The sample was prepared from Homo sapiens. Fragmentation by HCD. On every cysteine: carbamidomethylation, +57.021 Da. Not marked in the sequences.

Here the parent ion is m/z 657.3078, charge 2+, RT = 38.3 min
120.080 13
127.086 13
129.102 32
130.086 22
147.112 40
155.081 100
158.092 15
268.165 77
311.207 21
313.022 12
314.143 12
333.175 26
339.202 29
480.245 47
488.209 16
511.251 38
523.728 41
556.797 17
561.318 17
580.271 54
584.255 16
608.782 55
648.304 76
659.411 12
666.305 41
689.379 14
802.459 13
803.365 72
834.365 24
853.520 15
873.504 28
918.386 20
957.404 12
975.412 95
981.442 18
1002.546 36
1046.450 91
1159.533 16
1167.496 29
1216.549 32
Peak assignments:
| m/z | ion |
|---|---|
| 155.081 | b2 |
| 975.412 | y9 |
| 1046.450 | y10 |
| 268.165 | b3 |
| 648.304 | b7 |
| 803.365 | y7 |
| 608.782 | y12^2 |
| 580.271 | y11^2 |
| 480.245 | y4 |
| 523.728 | y10^2 |
| 666.305 | y6 |
| 147.112 | y1 |
| 511.251 | b6 |
| 129.102 | y1-H2O |
| 1216.549 | y12 |
| 1167.496 | b12 |
| 339.202 | b4 |
| 333.175 | y3 |
| 834.365 | b9 |
| 130.086 | y1-NH3 |
| 311.207 | a4 |
| 918.386 | y8 |
| 981.442 | b10 |
| 1159.533 | y11 |
| 584.255 | b12^2 |
| 488.209 | y9^2 |
| 127.086 | a2 |
| 120.080 | Imm-F |
| 957.404 | y9-H2O |
Putative IDs:
1. PGLAGDHGEFGEK, 99%
Modifications: none; Chemical formula: C57H84N16O20; Theoretical neutral mass: 1312.6048 Da; Explained intensity: 86%